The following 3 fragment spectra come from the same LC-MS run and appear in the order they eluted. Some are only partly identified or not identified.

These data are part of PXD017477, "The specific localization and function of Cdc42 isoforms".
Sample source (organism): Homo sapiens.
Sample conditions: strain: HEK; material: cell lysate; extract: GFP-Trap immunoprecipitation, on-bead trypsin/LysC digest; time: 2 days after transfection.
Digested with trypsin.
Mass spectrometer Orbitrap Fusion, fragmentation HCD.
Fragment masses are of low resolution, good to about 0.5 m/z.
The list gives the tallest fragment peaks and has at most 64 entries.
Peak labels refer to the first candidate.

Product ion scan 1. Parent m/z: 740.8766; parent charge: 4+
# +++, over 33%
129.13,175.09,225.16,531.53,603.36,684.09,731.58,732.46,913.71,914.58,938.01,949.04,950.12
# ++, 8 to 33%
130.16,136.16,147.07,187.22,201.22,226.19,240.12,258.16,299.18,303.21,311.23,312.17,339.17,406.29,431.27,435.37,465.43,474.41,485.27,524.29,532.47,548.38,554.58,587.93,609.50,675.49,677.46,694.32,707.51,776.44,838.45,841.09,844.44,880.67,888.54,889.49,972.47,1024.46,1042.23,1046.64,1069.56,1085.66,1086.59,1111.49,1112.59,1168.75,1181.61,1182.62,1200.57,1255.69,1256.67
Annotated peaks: 147.07 (y1) | 303.21 (y2) | 431.27 (y3) | 603.36 (y5) | 731.58 (y6) | 844.44 (y7) | 972.47 (y8) | 1085.66 (y9) | 880.67 (y15²⁺) | 949.04 (y16²⁺) | 1255.69 (y22²⁺) | 311.23 (b6²⁺) | 1200.57 (b11) | 888.54 (b16²⁺) | 938.01 (b17²⁺) | 129.13 (y1-H2O) | 258.16 (b2-H2O) | 694.32 (a7) | 136.16 (Y immonium) | 732.46 (y6 isotope) | 1086.59 (y9 isotope)
Leading candidate: KFACNGTVIEHPEYGEVIQLQGDQRK at M+1
Certainty: fairly high
Measured neutral mass: 2959.477 Da (M+1 peak)

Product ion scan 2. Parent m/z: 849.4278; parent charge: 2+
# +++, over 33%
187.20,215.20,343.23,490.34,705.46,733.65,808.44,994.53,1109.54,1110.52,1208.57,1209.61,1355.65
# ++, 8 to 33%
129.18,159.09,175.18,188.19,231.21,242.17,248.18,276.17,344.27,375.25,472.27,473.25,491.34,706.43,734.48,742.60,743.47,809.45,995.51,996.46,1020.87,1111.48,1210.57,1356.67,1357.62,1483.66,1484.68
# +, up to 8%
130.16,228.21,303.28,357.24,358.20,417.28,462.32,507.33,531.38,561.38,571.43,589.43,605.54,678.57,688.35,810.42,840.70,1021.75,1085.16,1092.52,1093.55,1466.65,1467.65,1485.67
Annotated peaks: 175.18 (y2) | 303.28 (y3) | 507.33 (y5) | 705.46 (y7) | 808.44 (y8) | 994.53 (y9) | 1109.54 (y10) | 1208.57 (y11) | 1355.65 (y12) | 678.57 (y12²⁺) | 1483.66 (y13) | 742.60 (y13²⁺) | 215.20 (b2) | 343.23 (b3) | 490.34 (b4) | 589.43 (b5) | 688.35 (y7-NH3) | 1092.52 (y10-NH3) | 1466.65 (y13-NH3) | 472.27 (b4-H2O) | 571.43 (b5-H2O) | 187.20 (a2) | 462.32 (a4) | 561.38 (a5) | 840.70 (precursor-H2O²⁺) | 159.09 (W immonium) | 491.34 (b4 isotope) | 706.43 (y7 isotope) | 809.45 (y8 isotope) | 995.51 (y9 isotope) | 1093.55 (y10-NH3 isotope) | 1110.52 (y10 isotope) | 1209.61 (y11 isotope) | 1356.67 (y12 isotope) | 1467.65 (y13-NH3 isotope) | 1484.68 (y13 isotope)
Leading candidate: TIQFVDWCPTGFKVG
Certainty: fairly high
Measured neutral mass: 1696.841 Da

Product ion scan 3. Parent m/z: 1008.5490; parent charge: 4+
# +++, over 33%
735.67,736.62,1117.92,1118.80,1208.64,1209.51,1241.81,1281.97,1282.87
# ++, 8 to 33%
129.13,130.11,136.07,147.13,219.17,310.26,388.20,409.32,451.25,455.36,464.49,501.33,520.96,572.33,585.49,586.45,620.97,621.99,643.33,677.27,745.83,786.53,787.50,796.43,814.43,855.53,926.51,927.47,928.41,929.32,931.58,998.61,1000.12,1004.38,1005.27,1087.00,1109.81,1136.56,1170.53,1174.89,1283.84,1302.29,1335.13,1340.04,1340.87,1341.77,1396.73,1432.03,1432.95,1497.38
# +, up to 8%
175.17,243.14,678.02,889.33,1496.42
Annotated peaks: 147.13 (y1) | 310.26 (y2) | 409.32 (y3) | 735.67 (y12²⁺) | 1117.92 (y19²⁺) | 745.83 (y19³⁺) | 1340.04 (y23²⁺) | 1396.73 (y24²⁺) | 931.58 (y24³⁺) | 1432.03 (y25²⁺) | 1496.42 (y26²⁺) | 814.43 (b9) | 927.47 (b10) | 464.49 (b10²⁺) | 520.96 (b11²⁺) | 585.49 (b12²⁺) | 620.97 (b13²⁺) | 677.27 (b14²⁺) | 786.53 (b16²⁺) | 1281.97 (b25²⁺) | 1208.64 (b34³⁺) | 1241.81 (b35³⁺) | 129.13 (y1-H2O) | 451.25 (b5-NH3) | 796.43 (b9-H2O) | 1004.38 (precursor-H2O⁴⁺) | 136.07 (Y immonium) | 928.41 (b10 isotope)
Leading candidate: KD[-18.0106]GNASGTTLLEALDCILPPTRPTDKPLRLPLQDVYK
Certainty: very low
Alternatives: KDGNAS[-18.0106]GTTLLEALDCILPPTRPTDKPLRLPLQDVYK, very low; KDGNASGT[-18.0106]TLLEALDCILPPTRPTDKPLRLPLQDVYK, very low; KDGNASGTT[-18.0106]LLEALDCILPPTRPTDKPLRLPLQDVYK, very low
The peaks do not settle the modification site.
Measured neutral mass: 4030.167 Da